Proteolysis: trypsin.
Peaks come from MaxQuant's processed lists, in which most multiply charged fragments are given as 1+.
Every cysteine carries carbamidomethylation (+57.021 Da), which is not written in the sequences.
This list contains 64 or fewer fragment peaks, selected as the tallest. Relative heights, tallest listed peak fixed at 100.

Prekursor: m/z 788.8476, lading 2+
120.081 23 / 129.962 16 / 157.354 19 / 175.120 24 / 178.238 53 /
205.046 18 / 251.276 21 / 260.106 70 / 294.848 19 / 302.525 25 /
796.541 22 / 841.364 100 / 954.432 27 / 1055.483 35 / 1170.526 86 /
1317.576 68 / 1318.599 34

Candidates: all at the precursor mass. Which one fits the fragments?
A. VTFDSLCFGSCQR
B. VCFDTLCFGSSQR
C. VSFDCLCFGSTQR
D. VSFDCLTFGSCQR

B, namely VCFDTLCFGSSQR.

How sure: 99%
Identified fragments: 175.120 -> y1 +R | 841.364 -> y7 | 954.432 -> y8 +L | 1055.483 -> y9 +T | 1170.526 -> y10 +D | 1317.576 -> y11 +F | 260.106 -> b2 +VC | 120.081 -> F immonium